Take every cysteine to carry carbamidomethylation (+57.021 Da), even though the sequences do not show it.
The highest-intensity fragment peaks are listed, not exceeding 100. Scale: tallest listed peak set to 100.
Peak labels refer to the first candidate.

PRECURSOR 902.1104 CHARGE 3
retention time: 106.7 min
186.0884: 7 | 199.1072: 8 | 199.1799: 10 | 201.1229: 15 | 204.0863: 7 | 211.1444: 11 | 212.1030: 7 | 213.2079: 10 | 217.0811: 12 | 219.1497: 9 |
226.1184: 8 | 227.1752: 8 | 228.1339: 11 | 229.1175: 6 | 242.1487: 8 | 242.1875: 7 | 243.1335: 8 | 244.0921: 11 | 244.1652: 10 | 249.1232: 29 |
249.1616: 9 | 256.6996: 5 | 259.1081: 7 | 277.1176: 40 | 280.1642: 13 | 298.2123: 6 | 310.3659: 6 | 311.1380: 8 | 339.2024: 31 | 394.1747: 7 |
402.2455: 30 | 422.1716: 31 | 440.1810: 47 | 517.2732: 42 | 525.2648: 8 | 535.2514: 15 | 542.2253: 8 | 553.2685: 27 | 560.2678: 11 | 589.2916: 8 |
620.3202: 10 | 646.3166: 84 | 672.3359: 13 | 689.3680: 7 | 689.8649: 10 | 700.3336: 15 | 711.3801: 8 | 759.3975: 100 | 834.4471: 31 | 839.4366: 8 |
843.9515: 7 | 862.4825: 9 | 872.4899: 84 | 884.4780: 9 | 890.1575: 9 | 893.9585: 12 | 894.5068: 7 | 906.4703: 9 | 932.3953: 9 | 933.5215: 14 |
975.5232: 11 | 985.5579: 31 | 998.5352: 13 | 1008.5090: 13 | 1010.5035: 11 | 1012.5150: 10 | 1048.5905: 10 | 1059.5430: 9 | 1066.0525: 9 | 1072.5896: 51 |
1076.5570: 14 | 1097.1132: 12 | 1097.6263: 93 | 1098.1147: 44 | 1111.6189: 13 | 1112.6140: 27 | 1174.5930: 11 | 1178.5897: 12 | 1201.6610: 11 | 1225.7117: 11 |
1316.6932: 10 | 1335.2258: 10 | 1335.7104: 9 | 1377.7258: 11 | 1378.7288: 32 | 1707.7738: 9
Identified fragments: {"402.25": "y3 +NIR", "517.27": "y4 +D", "646.32": "y5 +E", "759.40": "y6 +L", "872.49": "y7 +L", "985.56": "y8 +L", "1072.59": "y9 +S", "277.12": "b2 +EF", "440.18": "b3 +Y", "553.27": "b4 +L", "700.33": "b5 +F", "259.11": "b2-H2O", "422.17": "b3-H2O", "535.25": "b4-H2O", "249.12": "a2", "672.34": "a5", "199.11": "internal PT", "199.18": "internal LL-CO", "201.12": "internal TV", "217.08": "internal ES", "227.18": "internal LL", "228.13": "internal NI", "243.13": "internal LE", "244.09": "internal EN", "311.14": "internal FY", "560.27": "internal PTVFD"}
Likeliest peptide: EFYLFPTVFDENESLLLEDNIR as its M+1 isotope
Chance of being right: 90%
Mods: none
Calculated mass: 2702.3116 Da
Intensity explained: 49%
From protein: Ceruloplasmin (CP, P00450)
Protein positions: 577-598
Protein's organism: Homo sapiens
Order taken from the database: E1-F2, P6-E13, N20-R22

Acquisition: Species sampled: Homo sapiens. Sample details: material: lung tissue; clinical group: lung adenocarcinoma tumor; method: nanoLC-MS/MS, Q Exactive Plus, data-dependent, label-free. Protease: trypsin. The experiment used HCD for fragmentation.